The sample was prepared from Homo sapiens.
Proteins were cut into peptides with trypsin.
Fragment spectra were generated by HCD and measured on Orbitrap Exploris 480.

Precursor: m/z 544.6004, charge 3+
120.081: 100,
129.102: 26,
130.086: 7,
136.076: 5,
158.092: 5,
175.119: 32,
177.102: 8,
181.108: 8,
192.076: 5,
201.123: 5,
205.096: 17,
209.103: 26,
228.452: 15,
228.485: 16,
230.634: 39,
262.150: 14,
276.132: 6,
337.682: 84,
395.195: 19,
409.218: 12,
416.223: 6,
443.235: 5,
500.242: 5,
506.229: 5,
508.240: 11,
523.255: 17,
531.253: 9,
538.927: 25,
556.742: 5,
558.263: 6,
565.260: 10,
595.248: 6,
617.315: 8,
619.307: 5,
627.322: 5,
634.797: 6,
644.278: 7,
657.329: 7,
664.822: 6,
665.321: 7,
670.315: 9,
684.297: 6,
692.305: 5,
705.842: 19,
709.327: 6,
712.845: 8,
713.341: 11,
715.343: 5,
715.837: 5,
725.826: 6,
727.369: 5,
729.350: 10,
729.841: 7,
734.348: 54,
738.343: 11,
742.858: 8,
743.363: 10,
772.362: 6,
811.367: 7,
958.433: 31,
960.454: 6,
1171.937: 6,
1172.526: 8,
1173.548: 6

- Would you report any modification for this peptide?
  No, there is none to report.

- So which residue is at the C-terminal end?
  Arginine, R.

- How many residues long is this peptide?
  It contains 14 residues.

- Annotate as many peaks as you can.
  120.081: imm(F)
158.092: y1-NH3
175.119: y1
177.102: a2
205.096: b2
230.634: y3++
276.132: b3
337.682: y5++
395.195: y6++
443.235: y3-NH3
500.242: int(VDRE)
508.240: y8++
538.927: precursor-NH3+++
556.742: y9-NH3++
558.263: y4-NH3
565.260: y9++
617.315: b6
634.797: y10-NH3++
657.329: y5-NH3
664.822: b12++
665.321: b12++ 13C
670.315: y11-NH3++
705.842: y12-NH3++
729.350: b13++
734.348: y13-NH3++
742.858: y13++
743.363: y13++ 13C
772.362: y6-NH3
958.433: b9
1172.526: b11

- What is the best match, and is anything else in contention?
  FGAARNPEDVDRER
ID confidence: confident, 99%

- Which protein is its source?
  Casein kinase I isoform epsilon (CSNK1E, P49674), residues 295 to 308.